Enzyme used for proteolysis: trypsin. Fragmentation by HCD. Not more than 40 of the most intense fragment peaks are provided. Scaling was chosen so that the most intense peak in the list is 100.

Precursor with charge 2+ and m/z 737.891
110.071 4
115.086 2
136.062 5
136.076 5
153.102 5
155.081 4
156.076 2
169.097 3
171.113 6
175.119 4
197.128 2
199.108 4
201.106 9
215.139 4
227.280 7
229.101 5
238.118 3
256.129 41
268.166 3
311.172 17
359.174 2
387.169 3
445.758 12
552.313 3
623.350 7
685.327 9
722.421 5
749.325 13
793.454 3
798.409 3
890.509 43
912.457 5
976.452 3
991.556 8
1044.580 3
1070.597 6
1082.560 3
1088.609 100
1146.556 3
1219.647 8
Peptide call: TGPMPTPAVAYLTR [near certain]
PTMs: none; Monoisotopic mass: 1473.7650 Da; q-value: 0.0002; Precursor neutral mass: 1473.767 Da; Cleavage: one end was not made by the enzyme
Annotated peaks:
1088.609  y10
890.509  y8
256.129  b3
445.758  y8++
201.106  internal PM-CO
1219.647  y11
991.556  y9
623.350  y5
1070.597  y10-H2O
171.113  internal AV
136.076  imm(Y)
229.101  internal PM
722.421  y6
215.139  internal LT
199.108  internal PT
155.081  internal GP
175.119  y1
169.097  internal PA
238.118  b3-H2O
387.169  b4
793.454  y7
552.313  y4
268.166  internal PAV
359.174  a4
197.128  internal LT-H2O